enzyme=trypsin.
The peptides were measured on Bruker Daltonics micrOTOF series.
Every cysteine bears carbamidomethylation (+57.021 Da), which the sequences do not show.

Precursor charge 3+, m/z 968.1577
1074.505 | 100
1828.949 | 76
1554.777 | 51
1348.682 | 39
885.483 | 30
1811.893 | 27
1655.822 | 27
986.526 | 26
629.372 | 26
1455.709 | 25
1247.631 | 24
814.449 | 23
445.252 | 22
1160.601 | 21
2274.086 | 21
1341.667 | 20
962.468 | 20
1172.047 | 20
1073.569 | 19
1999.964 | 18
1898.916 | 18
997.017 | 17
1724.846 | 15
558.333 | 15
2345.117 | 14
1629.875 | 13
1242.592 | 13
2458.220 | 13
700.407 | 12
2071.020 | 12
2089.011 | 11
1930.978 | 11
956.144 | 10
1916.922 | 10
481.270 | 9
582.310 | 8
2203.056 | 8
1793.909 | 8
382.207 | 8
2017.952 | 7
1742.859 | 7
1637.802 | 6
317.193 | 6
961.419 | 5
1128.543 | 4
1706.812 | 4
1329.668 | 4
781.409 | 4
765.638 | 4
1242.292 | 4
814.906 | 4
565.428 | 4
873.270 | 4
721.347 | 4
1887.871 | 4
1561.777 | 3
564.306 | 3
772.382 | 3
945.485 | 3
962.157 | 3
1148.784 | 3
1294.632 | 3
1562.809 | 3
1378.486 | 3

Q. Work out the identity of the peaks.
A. 317.193 y3 +AAR | 445.252 y4 +Q | 558.333 y5 +L | 629.372 y6 +A | 700.407 y7 +A | 814.449 y8 +N | 885.483 y9 +A | 986.526 y10 +T | 1073.569 y11 +S | 1160.601 y12 +S | 1247.631 y13 +S | 1348.682 y14 +T | 1561.777 y16 +NV | 781.409 y16 2+ | 1828.949 y19 +PAV | 961.419 b8 | 1074.505 b9 +I | 1242.592 b11 +PA | 1341.667 b12 +V | 1455.709 b13 +N | 1554.777 b14 +V | 1655.822 b15 +T | 1742.859 b16 +S | 1916.922 b18 +SS | 2017.952 b19 +T | 2089.011 b20 +A | 2203.056 b21 +N | 2274.086 b22 +A | 2345.117 b23 +A | 2458.220 b24 +L | 772.382 y16-H2O 2+ | 1637.802 b15-H2O | 1724.846 b16-H2O | 1811.893 b17-H2O | 1898.916 b18-H2O | 1999.964 b19-H2O | 2071.020 b20-H2O | 1128.543 b22-H2O 2+ | 962.157 precursor-H2O 3+ | 962.468 precursor-NH3 3+ | 382.207 PAVN internal

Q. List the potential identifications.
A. YAQEHNFAIPAVNVTSSSTANAALQAAR [99%]

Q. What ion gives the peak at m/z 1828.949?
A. The signal at m/z 1828.949 is annotated y19: the last 19 residues (PAVNVTSSSTANAALQAAR), charge 1+.

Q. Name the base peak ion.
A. The ion observed at m/z 1074.505 is b9. It represents the first 9 residues (YAQEHNFAI), charge 1+.

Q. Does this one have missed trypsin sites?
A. No.

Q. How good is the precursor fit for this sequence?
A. Calc. m/z 968.1529, error +4.9 ppm.